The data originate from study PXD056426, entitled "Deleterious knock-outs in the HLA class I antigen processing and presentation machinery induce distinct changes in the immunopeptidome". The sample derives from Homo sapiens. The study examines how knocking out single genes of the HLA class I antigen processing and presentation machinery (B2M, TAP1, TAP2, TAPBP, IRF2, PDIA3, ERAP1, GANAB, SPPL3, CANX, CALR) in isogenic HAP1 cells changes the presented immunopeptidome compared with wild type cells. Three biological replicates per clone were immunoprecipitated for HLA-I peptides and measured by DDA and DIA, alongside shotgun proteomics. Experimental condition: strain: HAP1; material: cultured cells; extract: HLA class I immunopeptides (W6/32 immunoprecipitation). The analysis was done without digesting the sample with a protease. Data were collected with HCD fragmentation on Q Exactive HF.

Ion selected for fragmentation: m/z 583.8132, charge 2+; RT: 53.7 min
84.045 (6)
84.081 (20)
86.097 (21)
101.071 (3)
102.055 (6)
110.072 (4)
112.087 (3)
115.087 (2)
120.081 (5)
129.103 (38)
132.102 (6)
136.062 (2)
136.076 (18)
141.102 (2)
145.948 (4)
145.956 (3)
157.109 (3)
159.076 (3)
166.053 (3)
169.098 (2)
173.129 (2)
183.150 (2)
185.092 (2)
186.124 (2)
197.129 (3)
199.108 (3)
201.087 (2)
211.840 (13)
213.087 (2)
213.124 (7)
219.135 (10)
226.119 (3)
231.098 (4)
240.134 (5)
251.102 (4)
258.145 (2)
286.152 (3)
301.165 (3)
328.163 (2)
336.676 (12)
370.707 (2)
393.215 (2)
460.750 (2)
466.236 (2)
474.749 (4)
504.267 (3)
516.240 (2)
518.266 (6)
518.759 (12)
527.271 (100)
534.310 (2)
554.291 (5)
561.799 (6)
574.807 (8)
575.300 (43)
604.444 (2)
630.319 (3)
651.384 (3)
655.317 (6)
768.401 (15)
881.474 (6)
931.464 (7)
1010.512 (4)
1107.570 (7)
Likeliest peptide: RETERIYSL [confident, 99%]
Theoretical neutral mass: 1165.6091 Da
Error: +2.3 ppm
Intensity explained: 39%
Cleavages seen: 7 of 8
Precursor neutral mass: 1165.612 Da
Residues the ladder does not order: T3-E4
What each peak is:
- y1, 132.102
- y2, 219.135
- y5, 651.384
- y7, 881.474
- y8, 1010.512
- b2, 286.152
- b4, 516.240
- b5(2+), 336.676
- b6(2+), 393.215
- b7(2+), 474.749
- b8(2+), 518.266
- b5-NH3, 655.317
- b5-NH3(2+), 328.163
- b6-NH3, 768.401
- b7-NH3, 931.464
- b7-NH3(2+), 466.236
- p-H2O(2+), 574.807
- p-NH3(2+), 575.300
- immonium E-H2O, 84.045
- immonium L/I, 86.097
- immonium E, 102.055
- immonium R-NH3, 112.087
- immonium Y, 136.076